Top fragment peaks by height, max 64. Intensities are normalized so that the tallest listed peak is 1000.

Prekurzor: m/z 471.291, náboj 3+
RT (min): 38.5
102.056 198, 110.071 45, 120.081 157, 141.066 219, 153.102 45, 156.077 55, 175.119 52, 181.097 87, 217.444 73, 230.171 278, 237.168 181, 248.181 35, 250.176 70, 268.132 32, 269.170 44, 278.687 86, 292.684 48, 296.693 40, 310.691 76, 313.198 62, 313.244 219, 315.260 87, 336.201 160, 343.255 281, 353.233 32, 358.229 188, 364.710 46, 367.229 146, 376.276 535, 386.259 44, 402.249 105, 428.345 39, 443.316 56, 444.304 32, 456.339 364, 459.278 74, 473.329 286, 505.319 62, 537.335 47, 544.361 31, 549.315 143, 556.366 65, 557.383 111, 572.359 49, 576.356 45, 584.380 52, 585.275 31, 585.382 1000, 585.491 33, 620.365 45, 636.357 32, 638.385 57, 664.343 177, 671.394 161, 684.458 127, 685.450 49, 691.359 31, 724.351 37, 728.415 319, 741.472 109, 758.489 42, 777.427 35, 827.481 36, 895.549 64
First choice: (tmt)-IIEVGDT(-h2o)PK(tmt)
Confidence: strong
Elemental formula: C59[13C]8H112N12[15N]2O18 | Calculated mass: 1410.8488 Da
Ion assignments: 376.28 [y_1], 473.33 [y_2], 237.17 [y_2++], 556.37 [y_3], 278.69 [y_3++], 671.39 [y_4], 336.20 [y_4++], 728.42 [y_5], 364.71 [y_5++], 827.48 [y_6], 343.26 [b_1], 456.34 [b_2], 585.38 [b_3], 741.47 [b_5], 315.26 [a_1], 428.35 [a_2], 557.38 [a_3], 153.10 [internal T(-h2o)P-CO], 181.10 [internal T(-h2o)P], 102.06 [Imm-E], 230.17 [cleaved tag]

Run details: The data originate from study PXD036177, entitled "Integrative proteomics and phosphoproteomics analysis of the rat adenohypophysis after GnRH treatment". Organism of origin: Rattus norvegicus. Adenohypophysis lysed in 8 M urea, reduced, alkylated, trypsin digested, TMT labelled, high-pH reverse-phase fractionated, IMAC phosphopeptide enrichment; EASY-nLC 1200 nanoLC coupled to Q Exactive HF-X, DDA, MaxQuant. Enzyme used for proteolysis: trypsin. Precursors were fragmented using HCD.